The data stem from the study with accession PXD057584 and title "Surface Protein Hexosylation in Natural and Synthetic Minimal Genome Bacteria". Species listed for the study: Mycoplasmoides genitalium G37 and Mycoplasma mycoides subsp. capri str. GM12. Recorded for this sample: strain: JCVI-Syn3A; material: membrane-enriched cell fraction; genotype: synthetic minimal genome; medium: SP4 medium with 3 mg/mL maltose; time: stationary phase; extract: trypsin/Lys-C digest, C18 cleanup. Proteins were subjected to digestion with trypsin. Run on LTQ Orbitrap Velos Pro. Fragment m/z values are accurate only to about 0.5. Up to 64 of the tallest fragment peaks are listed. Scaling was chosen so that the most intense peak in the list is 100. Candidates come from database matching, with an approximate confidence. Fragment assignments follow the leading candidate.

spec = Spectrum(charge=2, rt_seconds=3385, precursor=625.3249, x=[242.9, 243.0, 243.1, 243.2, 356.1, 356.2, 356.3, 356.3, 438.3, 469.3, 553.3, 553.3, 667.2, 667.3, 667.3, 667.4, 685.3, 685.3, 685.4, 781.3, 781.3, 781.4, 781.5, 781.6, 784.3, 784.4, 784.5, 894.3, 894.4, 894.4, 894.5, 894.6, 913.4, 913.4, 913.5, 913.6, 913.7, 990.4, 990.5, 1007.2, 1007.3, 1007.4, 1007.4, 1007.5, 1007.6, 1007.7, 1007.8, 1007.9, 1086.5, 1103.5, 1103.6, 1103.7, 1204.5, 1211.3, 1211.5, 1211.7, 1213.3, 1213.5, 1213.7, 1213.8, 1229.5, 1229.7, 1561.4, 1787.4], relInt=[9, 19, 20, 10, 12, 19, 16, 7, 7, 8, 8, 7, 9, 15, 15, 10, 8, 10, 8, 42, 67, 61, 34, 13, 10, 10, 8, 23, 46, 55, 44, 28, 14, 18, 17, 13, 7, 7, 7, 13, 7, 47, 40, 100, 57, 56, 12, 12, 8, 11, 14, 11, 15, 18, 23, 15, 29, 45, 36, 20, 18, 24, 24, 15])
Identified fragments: 438.3 = y3 | 553.3 = y4 | 667.3 = y5 | 781.3 = y6 | 894.4 = y7 | 1007.5 = y8 | 243.1 = b2 | 356.2 = b3 | 469.3 = b4 | 1103.6 = b9 | 990.5 = y8-NH3 | 1086.5 = b9-NH3 | 784.4 = a7
Possible sequences:
  LEILNNDYQK	confident
Formula: C55H88N14O19
Error: +0.2 ppm
Matched intensity: 24%
Bonds covered: 7 of 9
Protein: Threonine--tRNA ligase (thrS, A0AAE2EIW6)
Observed mass: 1248.635 Da
Order taken from the database: L1-E2, Y8-Q9